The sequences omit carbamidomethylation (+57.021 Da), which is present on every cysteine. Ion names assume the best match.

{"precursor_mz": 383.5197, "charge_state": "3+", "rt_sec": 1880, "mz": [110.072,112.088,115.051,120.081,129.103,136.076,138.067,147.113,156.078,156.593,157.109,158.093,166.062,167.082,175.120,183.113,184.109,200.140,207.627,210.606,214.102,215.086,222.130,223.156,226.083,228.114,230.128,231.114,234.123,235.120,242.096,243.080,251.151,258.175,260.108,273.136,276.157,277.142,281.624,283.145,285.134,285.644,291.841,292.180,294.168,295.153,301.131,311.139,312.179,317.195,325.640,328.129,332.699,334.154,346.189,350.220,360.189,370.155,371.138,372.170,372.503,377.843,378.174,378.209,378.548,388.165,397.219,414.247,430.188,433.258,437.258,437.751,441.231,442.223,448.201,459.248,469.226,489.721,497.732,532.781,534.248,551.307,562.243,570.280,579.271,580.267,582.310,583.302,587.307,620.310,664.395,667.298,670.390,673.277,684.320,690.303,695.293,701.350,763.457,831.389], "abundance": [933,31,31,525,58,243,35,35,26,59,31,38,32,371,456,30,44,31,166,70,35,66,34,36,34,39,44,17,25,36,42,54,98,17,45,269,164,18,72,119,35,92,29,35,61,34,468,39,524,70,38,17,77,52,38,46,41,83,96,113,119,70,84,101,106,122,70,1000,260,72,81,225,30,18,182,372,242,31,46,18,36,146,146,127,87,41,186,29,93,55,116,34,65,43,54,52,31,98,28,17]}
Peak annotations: 175.120 = y1 | 312.179 = y2 | 156.593 = y2 2+ | 459.248 = y3 | 230.128 = y3 2+ | 587.307 = y4 | 701.350 = y5 | 301.131 = b2 | 448.201 = b3 | 562.243 = b4 | 281.624 = b4 2+ | 690.303 = b5 | 157.109 = y1-H2O | 158.093 = y1-NH3 | 294.168 = y2-H2O | 295.153 = y2-NH3 | 442.223 = y3-NH3 | 570.280 = y4-NH3 | 285.644 = y4-NH3 2+ | 684.320 = y5-NH3 | 831.389 = y6-NH3 | 497.732 = y7-NH3 2+ | 430.188 = b3-H2O | 673.277 = b5-NH3 | 273.136 = a2 | 534.248 = a4 | 377.843 = precursor-NH3 3+ | 283.145 = int. YF-CO | 285.134 = int. FH | 311.139 = int. YF | 110.072 = immonium H | 112.088 = immonium R-NH3 | 120.081 = immonium F | 136.076 = immonium Y | 378.174 = precursor-NH3 3+ 13C
Interpretation: HYFNQFHR, probability 99%
Formula: C54H69N17O12; Calculated mass: 1147.5312 Da; Error: +5.3 ppm; Source protein: Calreticulin-3 (CALR3, Q96L12); Organism: Homo sapiens; Order not shown by the fragments: H1-Y2

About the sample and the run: Organism(s): Homo sapiens. Method used for fragmentation: HCD.